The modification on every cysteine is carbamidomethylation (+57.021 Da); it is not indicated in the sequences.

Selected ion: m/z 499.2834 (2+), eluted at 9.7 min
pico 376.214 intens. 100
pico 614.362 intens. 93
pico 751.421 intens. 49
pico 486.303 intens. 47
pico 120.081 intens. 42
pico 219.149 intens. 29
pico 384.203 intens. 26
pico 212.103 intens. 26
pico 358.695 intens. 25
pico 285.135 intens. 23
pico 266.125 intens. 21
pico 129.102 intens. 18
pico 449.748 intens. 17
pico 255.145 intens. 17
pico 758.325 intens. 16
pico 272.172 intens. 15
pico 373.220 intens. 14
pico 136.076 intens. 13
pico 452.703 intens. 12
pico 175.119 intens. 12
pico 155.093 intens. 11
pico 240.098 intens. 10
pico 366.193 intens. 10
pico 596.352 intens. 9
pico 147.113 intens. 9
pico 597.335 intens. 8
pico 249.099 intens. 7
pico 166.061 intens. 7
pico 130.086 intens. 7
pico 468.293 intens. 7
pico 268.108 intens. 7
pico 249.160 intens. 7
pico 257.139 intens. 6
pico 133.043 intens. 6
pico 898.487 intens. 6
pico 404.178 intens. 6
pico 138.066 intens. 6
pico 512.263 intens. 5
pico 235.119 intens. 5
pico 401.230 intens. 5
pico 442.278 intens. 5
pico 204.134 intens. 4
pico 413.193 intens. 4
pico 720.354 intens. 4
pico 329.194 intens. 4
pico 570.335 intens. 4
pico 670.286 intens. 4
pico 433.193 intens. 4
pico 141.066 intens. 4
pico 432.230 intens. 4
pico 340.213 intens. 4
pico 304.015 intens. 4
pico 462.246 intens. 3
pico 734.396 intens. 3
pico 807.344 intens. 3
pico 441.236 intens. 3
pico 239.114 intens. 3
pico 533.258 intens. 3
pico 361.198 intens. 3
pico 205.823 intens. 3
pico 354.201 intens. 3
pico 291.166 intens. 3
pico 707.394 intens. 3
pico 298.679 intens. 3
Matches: {"VFHRPWR": 0.65, "VFHPRWR": 0.15}
The peaks leave doubt about the order of one residue pair.
Precursor neutral mass: 996.552 Da
Matched peaks, assuming the first:
175.119	y1
361.198	y2
614.362	y4
751.421	y5
376.214	y5^2
898.487	y6
449.748	y6^2
384.203	b3
596.352	y4-H2O
597.335	y4-NH3
734.396	y5-NH3
441.236	y6-NH3^2
366.193	b3-H2O
219.149	a2
285.135	int(FH)
120.081	imm. F

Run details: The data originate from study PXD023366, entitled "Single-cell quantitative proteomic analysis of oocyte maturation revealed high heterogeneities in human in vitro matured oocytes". Sample: Homo sapiens. Single-cell label-free proteomics compared human oocytes at the germinal vesicle (immature) stage with metaphase II oocytes matured in vitro or in vivo, to describe protein changes during maturation and heterogeneity of in vitro matured oocytes. Several oocytes were often taken from the same donor. Sample conditions: material: oocyte (single cell); time: metaphase II; treatment: in vitro maturation. The protein sample was treated with trypsin for digestion. Peptides were fragmented with HCD and the spectra were recorded on Q Exactive HF.